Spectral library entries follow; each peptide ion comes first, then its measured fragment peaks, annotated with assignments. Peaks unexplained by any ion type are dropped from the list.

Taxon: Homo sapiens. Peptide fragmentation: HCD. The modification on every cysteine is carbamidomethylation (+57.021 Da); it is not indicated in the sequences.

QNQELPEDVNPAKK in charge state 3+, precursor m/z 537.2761
129.102 [55] (y1-H2O)
130.086 [13] (y1-NH3)
147.113 [52] (y1)
199.107 [31] (internal PE-CO)
214.118 [14] (internal VN)
222.152 [18] (y4²⁺)
225.098 [13] (b2-H2O)
226.082 [91] (b2-NH3)
227.103 [55] (internal PE)
243.109 [90] (b2)
258.107 [31] (internal QE)
275.207 [17] (y2)
297.191 [16] (internal PAK)
328.708 [78] (y6²⁺)
342.129 [96] (internal PED)
354.139 [112] (b3-NH3)
386.223 [56] (y7²⁺)
443.298 [151] (y4)
456.574 [14] (y12³⁺)
482.195 [71] (b4-H2O)
483.184 [133] (b4-NH3)
490.262 [35] (y9-H2O²⁺)
490.758 [43] (y9-NH3²⁺)
499.269 [1000] (y9²⁺)
500.207 [55] (b4)
531.273 [945] (precursor-H2O³⁺)
555.238 [49] (internal PEDVN)
555.811 [269] (y10²⁺)
557.339 [122] (y5)
595.282 [148] (b5-H2O)
611.326 [44] (y11-H2O²⁺)
613.294 [137] (b5)
620.331 [107] (y11²⁺)
656.408 [61] (y6)
675.352 [31] (y12-H2O²⁺)
675.850 [136] (y12-NH3²⁺)
684.361 [89] (y12²⁺)
741.382 [66] (y13²⁺)
771.434 [131] (y7)
900.474 [66] (y8)
936.402 [42] (b8-H2O)
954.424 [13] (b8)
979.522 [16] (y9-H2O)
997.531 [151] (y9)
Match probability: 99%

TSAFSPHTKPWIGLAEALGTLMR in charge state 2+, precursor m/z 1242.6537
110.072 [21] (imm(H))
120.082 [18] (imm(F))
157.134 [24] (internal LA-CO)
175.119 [75] (y1)
185.129 [19] (internal LA)
235.120 [152] (internal PH)
239.114 [25] (internal HT)
242.113 [30] (b3-H2O)
242.152 [15] (internal GLA)
260.126 [19] (b3)
336.168 [26] (internal PHT)
367.210 [16] (internal HTK)
464.264 [126] (internal PHTK)
577.314 [34] (y5)
690.406 [23] (y6)
728.345 [139] (b7)
761.430 [104] (y7)
801.395 [37] (a8)
811.377 [73] (b8-H2O)
829.383 [187] (b8)
890.490 [27] (y8)
939.469 [97] (b9-H2O)
947.513 [31] (y17²⁺)
957.484 [573] (b9)
961.519 [65] (y9)
987.034 [26] (y18-H2O²⁺)
987.546 [59] (y18-NH3²⁺)
996.051 [343] (y18²⁺)
1030.574 [31] (y19-H2O²⁺)
1039.568 [96] (y19²⁺)
1113.610 [63] (y11-H2O)
1131.617 [214] (y11)
1233.661 [357] (precursor-H2O²⁺)
1240.602 [31] (b11)
1244.726 [28] (y12)
1353.702 [69] (b12)
1527.844 [1000] (y14)
1655.941 [178] (y15)
1991.100 [35] (y18)
Match probability: 90%

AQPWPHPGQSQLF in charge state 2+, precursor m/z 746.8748
120.081 [92] (imm(F))
155.082 [23] (internal PG)
159.092 [44] (imm(W))
166.087 [101] (y1)
172.109 [69] (a2)
183.077 [506] (b2-NH3)
200.104 [607] (b2)
207.125 [94] (internal PH-CO)
216.099 [65] (internal QS)
235.120 [99] (internal PH)
242.151 [14] (internal QL)
256.146 [352] (internal PW-CO)
279.172 [197] (y2)
283.141 [81] (internal PGQ)
284.140 [432] (internal PW)
297.155 [34] (b3)
329.182 [22] (internal SQL)
370.175 [13] (internal PGQS)
455.238 [24] (a4)
483.233 [17] (b4)
498.230 [87] (internal PGQSQ)
505.759 [15] (y9²⁺)
517.255 [49] (internal PHPGQ)
518.254 [258] (internal PWPH)
611.319 [96] (internal PGQSQL)
622.321 [14] (y5)
638.812 [72] (y11-NH3²⁺)
647.325 [701] (y11²⁺)
664.338 [17] (b12²⁺)
672.329 [21] (internal PWPHPG)
702.352 [18] (y12-H2O²⁺)
717.349 [42] (b6)
759.369 [45] (y7-NH3)
776.397 [684] (y7)
913.456 [64] (y8)
992.504 [17] (y9-H2O)
993.486 [58] (y9-NH3)
1010.509 [739] (y9)
1196.598 [81] (y10)
1214.569 [83] (b11)
1276.625 [67] (y11-NH3)
1293.641 [1000] (y11)
Match probability: 99%

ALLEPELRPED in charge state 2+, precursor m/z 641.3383
157.133 [418] (a2)
185.128 [574] (b2)
199.107 [63] (internal EP-CO)
199.180 [49] (internal LL-CO)
209.091 [18] (internal EP-H2O)
215.139 [105] (internal LE-CO)
227.103 [90] (internal EP)
227.175 [46] (internal LL)
243.134 [271] (internal LE)
270.191 [24] (internal LR)
280.201 [25] (b3-H2O)
298.212 [256] (b3)
340.186 [23] (internal LEP)
356.217 [25] (internal LLE)
360.140 [107] (y3)
399.262 [57] (a4)
427.255 [67] (b4)
428.214 [321] (y7²⁺)
496.287 [109] (internal PELR)
516.242 [72] (y4)
629.325 [388] (y5)
722.382 [75] (internal PELRPE)
758.365 [88] (y6)
837.403 [21] (y7-H2O)
855.420 [1000] (y7)
922.535 [24] (b8)
966.451 [88] (y8-H2O)
984.464 [129] (y8)
1097.540 [77] (y9)
Match probability: 99%